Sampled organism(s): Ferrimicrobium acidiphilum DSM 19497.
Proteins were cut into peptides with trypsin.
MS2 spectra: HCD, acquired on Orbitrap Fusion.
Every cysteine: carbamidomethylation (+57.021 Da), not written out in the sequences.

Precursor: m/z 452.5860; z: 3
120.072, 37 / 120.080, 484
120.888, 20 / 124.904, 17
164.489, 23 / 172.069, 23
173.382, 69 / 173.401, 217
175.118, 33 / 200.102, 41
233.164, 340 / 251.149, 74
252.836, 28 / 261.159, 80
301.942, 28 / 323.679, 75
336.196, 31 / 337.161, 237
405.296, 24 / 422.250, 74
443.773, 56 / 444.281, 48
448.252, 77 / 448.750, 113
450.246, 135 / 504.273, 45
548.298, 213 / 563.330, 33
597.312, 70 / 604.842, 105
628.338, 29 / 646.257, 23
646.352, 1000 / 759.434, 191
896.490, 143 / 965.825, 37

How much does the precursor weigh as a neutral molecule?
Evaluating 3 × (m/z − 1.00728) gives 1354.736 Da.

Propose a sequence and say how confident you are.
* FLAQHLPTSSVR (prob. 99%)

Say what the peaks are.
120.08: imm. F; 175.12: y1; 200.10: int(AQ); 233.16: a2; 251.15: int(HL); 261.16: b2; 323.68: y6^2+; 337.16: int(AQH); 448.25: y4; 448.75: y8^2+; 450.25: int(LAQH); 548.30: y10^2+; 597.31: b5; 604.84: y11^2+; 628.34: y6-H2O; 646.35: y6; 759.43: y7; 896.49: y8